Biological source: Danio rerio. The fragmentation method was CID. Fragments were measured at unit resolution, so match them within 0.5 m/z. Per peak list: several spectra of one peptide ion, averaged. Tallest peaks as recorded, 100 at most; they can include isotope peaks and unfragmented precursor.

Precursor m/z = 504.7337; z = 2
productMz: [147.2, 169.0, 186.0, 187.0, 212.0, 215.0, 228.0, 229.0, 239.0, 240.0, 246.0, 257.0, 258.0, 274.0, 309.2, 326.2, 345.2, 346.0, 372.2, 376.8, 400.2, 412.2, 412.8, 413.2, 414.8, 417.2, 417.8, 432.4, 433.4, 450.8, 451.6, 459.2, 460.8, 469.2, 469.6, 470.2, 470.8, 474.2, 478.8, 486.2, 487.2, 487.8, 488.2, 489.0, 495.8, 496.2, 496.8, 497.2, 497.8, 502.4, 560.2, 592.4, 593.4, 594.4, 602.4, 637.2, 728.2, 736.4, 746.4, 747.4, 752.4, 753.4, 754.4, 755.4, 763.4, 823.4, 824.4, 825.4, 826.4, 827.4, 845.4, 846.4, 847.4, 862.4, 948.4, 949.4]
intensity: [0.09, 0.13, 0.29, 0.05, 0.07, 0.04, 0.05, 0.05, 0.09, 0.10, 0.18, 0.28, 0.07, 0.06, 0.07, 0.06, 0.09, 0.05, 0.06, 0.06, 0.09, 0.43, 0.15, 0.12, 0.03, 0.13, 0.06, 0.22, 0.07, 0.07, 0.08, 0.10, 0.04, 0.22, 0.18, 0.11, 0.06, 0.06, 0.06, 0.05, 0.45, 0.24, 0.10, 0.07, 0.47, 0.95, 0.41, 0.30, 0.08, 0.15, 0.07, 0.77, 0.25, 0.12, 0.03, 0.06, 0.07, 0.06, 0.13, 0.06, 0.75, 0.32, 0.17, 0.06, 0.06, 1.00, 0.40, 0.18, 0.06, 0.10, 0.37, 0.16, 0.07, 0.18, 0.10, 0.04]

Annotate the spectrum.
147.2 is y1; 169.0 is b2-NH3; 186.0 is b2; 239.0 is b3-H2O; 240.0 is b3-NH3; 246.0 is y2; 257.0 is b3; 345.2 is y3; 376.8 is y6 2+; 400.2 is b4-NH3; 412.2 is y7 2+; 417.2 is b4; 432.4 is y4; 433.4 is y4 13C; 469.2 is y8 2+; 495.8 is precursor-H2O 2+; 560.2 is b5-NH3; 592.4 is y5; 593.4 is y5 13C; 746.4 is b7-NH3; 747.4 is b7-NH3 13C; 752.4 is y6; 753.4 is y6 13C; 763.4 is b7; 823.4 is y7; 824.4 is y7 13C; 845.4 is b8-NH3; 846.4 is b8-NH3 13C; 862.4 is b8

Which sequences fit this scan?
1. ANAC[Carbamidomethyl]C[Carbamidomethyl]SVVK, 0.99